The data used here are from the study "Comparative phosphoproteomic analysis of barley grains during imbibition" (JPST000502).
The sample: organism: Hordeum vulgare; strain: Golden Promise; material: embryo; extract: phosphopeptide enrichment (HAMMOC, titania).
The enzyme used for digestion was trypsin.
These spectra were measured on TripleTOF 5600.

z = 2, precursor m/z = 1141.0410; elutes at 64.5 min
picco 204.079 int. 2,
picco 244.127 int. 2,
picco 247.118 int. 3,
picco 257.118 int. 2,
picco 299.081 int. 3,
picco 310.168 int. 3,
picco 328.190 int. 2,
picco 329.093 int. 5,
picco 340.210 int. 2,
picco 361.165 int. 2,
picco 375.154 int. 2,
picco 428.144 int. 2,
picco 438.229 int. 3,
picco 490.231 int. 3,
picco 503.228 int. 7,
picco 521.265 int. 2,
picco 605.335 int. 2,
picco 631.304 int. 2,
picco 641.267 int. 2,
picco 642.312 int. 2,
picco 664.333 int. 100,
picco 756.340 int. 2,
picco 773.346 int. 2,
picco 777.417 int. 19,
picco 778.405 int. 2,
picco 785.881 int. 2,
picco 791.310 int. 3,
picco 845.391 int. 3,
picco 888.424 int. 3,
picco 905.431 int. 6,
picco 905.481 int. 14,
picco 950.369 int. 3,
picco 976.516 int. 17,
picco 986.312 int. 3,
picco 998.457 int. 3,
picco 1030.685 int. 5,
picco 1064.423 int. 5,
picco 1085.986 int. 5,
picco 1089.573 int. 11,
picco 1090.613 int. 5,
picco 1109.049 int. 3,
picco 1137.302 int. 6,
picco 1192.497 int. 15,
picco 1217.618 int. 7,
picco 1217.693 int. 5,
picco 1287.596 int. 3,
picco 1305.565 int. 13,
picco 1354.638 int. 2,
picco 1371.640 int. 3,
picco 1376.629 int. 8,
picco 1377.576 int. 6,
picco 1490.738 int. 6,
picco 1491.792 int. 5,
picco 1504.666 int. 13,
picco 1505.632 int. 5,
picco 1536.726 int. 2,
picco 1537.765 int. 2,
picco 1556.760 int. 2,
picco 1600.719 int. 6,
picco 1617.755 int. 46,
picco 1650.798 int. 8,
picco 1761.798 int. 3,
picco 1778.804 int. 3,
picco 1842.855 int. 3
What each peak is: {"438.229": "y3 +QYK", "664.333": "y5 +PE", "777.417": "y6 +I", "905.481": "y7 +Q", "976.516": "y8 +A", "1089.573": "y9 +L", "1490.738": "y12 +C(cam)LQ", "1650.798": "y13 +C(cam)", "503.228": "b4", "791.310": "b6 +QC(cam)", "1064.423": "b8 +C(cam)L", "1192.497": "b9 +Q", "1305.565": "b10 +L", "1376.629": "b11 +A", "1504.666": "b12 +Q", "1617.755": "b13 +I", "1761.798": "y14-NH3", "1600.719": "b13-NH3", "1109.049": "precursor-CH4SO^2"}
Hits: {"VM(ox)QQQC(cam)C(cam)LQLAQIPEQYK": "very high, 99%"}
Molecular formula: C96H157N27O31S3
Calculated mass: 2280.0701 Da
Mass error: -1.2 ppm
Bonds covered: 10 of 17